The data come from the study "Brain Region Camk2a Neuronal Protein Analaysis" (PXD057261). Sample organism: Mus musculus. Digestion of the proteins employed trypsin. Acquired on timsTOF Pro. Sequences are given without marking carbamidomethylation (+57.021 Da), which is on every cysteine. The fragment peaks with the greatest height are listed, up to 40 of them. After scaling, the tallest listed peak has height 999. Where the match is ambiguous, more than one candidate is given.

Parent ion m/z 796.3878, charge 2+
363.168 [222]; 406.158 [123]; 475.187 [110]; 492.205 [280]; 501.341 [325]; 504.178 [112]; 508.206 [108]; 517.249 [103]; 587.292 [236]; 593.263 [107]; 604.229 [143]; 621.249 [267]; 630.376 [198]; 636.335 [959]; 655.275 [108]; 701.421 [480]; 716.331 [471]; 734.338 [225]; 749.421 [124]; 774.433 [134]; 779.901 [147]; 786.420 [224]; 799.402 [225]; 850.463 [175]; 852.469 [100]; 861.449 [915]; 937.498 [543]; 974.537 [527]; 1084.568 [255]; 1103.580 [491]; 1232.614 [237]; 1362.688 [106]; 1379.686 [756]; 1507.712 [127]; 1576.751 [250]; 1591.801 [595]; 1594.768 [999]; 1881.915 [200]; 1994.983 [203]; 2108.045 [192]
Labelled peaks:
508.206,b5+
636.335,y6+
655.275,b6+
749.421,y7+
850.463,y8+
937.498,y9+
1084.568,y10+
Assignment: GSFTDFSTIPSSAFK
Assignment confidence: 0.90
Next best: none found
Formula: C73H106N16O24 | Precursor error: +2.8 ppm | Cleavages seen: 5 of 14 | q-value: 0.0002 | Protein: LHFPL tetraspan subfamily member 4 protein (Lhfpl4, Q5U4E0) | Location: 79-93 | Neutral mass: 1590.761 Da